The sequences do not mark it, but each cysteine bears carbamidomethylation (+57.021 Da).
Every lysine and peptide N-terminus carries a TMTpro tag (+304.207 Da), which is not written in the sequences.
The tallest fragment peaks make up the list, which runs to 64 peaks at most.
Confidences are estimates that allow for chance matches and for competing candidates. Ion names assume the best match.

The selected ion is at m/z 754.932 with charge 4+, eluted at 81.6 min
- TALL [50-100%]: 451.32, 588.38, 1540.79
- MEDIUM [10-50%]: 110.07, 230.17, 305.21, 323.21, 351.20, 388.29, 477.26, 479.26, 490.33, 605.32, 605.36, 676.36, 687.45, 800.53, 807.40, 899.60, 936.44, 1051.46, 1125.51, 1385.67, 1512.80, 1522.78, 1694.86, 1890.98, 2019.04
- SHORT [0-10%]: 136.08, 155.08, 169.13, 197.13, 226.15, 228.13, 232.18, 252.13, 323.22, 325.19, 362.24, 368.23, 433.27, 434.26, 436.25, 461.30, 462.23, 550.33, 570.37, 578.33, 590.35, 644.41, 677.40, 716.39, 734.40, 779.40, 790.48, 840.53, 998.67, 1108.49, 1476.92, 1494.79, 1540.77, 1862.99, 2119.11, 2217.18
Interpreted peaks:
y1	451.32
y2	588.38
y3	687.45
y4	800.53
y5	899.60
y6	998.67
y11	1476.92
b1	362.24
b2	433.27
b4	605.32
b5	676.36
b6	807.40
b7	936.44
b8	1051.46
b9	1108.49
b10	1540.79
b12	1694.86
b14	1890.98
b15	2019.04
b17	2217.18
y2-H2O	570.37
b10-H2O	1522.78
a6	779.40
a10	1512.80
a14	1862.99
int PG	155.08
int PV-CO	169.13
int PV	197.13
int VQ	228.13
int PGP	252.13
int PVQ	325.19
int PGPV	351.20
int PGPVQ	479.26
int GK	490.33
int PGPVQV	578.33
int N[Deamidated]GK	605.36
int GKPG	644.41
int EN[Deamidated]GK	734.40
immonium H	110.07
tag ion	305.21
Best match: GAGDAMEN[Deamidated]GKPGPVQVVLVHK - 99%
Modifications: deamidation on N8
Formula: C115[13C]21H225N29[15N]6O38S
Bonds covered: 17 of 20
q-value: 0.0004
Species: Mus musculus

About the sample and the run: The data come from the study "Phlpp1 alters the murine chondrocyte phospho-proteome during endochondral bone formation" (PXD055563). organism=Mus musculus. Experimental condition: material: chondrocytes; extract: total protein (unenriched); fraction: 09. Enzymatic digestion was performed using trypsin. Instrument used: Orbitrap Fusion Lumos.